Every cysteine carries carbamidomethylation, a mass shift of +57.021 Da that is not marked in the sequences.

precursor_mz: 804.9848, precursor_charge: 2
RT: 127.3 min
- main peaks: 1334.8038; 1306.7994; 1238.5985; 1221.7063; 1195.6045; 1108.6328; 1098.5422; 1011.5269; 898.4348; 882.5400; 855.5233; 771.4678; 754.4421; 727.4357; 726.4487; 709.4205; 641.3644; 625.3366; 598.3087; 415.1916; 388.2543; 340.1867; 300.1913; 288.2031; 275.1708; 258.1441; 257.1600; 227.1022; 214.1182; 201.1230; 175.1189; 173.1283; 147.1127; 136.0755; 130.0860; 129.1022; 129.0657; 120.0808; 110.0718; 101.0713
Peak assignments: y(1) +K 147.1127, y(2) +Q 275.1708, y(3) +L 388.2543, y(6) +PEL 727.4357, y(7) +K 855.5233, b(3) +REE 415.1916, b(5) +LL 641.3644, b(6) +I 754.4421, b(7) +K 882.5400, b(9) +PE 1108.6328, b(10) +L 1221.7063, b(11) +L 1334.8038, y(1)-H2O 129.1022, y(1)-NH3 130.0860, y(2)-H2O 257.1600, y(2)-NH3 258.1441, y(6)-H2O 709.4205, y(11)-NH3 1306.7994, a(6) 726.4487, int(PEL) 340.1867, immonium Q 101.0713
Proposed sequence: REELLIKPELLQK
Probability: 0.99
Next best: none
Mods: none | Monoisotopic mass: 1607.9610 Da | Error: -3.7 ppm | Backbone bonds with an ion: 8 of 12 | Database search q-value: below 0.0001 | Measured neutral mass: 1607.955 Da
Likely interfering peptide: SLVNPSIGTDELAHR, 2+, precursor 804.92. Ions: y(1) 175.1189, b(2) 201.1230, b(3) 300.1913, y(5) 625.3366, y(8) 898.4348, y(11) 1195.6045

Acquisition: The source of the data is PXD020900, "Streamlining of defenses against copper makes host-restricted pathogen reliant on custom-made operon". Species of origin: Bordetella bronchiseptica. Experimental condition: material: cells; medium: Stainer-Scholte medium. The enzyme used for digestion was trypsin. The experiment used Q Exactive as its mass spectrometer.